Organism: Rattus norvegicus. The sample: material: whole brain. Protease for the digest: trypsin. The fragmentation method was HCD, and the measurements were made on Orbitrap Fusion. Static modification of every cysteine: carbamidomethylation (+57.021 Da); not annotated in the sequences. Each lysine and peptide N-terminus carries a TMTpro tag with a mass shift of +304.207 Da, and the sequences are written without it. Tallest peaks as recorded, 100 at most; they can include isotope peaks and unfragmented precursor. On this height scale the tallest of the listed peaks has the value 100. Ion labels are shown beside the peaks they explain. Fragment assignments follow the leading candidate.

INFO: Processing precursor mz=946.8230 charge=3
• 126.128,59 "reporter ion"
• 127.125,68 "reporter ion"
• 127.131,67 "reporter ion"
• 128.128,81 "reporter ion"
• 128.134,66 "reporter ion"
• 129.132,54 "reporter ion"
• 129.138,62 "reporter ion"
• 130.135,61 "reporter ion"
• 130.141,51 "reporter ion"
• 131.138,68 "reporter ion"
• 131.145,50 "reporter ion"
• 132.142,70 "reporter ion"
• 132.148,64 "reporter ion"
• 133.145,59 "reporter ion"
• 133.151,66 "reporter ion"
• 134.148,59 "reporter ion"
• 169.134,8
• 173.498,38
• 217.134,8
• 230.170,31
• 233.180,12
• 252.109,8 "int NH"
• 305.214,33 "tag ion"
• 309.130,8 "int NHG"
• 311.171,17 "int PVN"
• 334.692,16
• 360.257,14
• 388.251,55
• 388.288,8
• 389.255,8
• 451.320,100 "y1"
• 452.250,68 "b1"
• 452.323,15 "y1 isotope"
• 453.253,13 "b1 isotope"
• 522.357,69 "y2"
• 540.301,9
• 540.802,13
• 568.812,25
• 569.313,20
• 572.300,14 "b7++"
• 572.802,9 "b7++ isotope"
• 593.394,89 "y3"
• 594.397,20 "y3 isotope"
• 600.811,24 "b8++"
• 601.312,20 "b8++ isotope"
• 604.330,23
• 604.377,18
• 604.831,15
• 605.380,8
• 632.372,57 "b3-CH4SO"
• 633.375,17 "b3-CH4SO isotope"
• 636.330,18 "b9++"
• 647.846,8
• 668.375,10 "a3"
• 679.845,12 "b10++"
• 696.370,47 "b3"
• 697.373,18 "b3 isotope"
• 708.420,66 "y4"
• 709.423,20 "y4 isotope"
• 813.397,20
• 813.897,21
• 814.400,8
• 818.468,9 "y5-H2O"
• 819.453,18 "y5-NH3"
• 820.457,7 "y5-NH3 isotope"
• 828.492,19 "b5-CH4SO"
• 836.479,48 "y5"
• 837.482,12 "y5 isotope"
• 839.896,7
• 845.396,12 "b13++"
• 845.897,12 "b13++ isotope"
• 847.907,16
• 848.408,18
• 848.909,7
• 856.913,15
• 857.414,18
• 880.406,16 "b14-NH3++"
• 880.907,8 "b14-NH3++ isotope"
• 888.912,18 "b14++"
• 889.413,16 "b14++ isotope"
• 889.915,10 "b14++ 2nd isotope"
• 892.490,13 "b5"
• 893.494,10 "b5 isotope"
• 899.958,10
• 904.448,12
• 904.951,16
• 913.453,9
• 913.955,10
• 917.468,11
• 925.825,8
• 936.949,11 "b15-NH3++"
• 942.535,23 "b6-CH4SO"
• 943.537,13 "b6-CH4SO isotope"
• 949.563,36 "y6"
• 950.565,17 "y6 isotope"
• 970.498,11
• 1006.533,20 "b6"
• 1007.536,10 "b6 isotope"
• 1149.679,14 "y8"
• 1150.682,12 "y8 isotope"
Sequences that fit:
1) M[Oxidation]PFPVNHGASSEDSLLQDAAK - secure
Formula: C111[13C]14H198N28[15N]4O40S | Precursor mass error: -1.5 ppm | Backbone bonds with an ion: 16 of 20 | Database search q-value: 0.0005 | Protein match: Ubiquitin carboxyl-terminal hydrolase isozyme L1 (Uchl1, Q00981) | Location: 179-199 | Protein's organism: Rattus norvegicus | Neutral mass: 2837.447 Da